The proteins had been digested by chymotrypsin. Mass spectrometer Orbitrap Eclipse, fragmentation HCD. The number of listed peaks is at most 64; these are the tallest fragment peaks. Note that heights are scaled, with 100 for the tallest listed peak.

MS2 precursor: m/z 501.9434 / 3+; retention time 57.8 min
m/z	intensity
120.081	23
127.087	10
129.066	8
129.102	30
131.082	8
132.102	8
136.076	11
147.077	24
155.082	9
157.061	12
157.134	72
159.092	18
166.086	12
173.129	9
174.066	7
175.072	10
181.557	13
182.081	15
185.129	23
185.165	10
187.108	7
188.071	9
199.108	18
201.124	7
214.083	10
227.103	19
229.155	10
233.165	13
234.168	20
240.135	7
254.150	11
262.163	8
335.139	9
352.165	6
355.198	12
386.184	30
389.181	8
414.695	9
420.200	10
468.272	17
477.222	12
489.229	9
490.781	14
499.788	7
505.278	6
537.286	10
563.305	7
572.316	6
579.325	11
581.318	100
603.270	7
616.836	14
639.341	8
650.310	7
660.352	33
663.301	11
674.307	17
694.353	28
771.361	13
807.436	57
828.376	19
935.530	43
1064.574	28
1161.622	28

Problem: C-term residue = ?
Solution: That is tyrosine (Y).

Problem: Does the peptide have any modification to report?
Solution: The answer is no.

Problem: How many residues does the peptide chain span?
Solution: Residue count: 14.

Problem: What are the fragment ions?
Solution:
ion	m/z
y1 +Y	182.081
y5	579.325
y6 +D	694.353
y7 +L	807.436
y8 +K	935.530
y8++	468.272
y9 +E	1064.574
y10 +P	1161.622
y10++	581.318
y11++ +A	616.836
y12++ +S	660.352
b2 +AL	185.129
y10-H2O++	572.316
b3-H2O	254.150
a2	157.134
internal-GA	129.066
internal-LS-CO	173.129
internal-PE-CO	199.108
internal-LS	201.124
internal-PE	227.103
internal-PEK	355.198
Y immonium	136.076

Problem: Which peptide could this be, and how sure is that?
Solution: ALSAPEKLDRIGAY
Conf.: 99%

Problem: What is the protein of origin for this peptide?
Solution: Protein EFR3 homolog B (EFR3B, Q9Y2G0), residues 43 to 56.

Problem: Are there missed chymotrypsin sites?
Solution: Number missed: 2, directly after L2 and L8.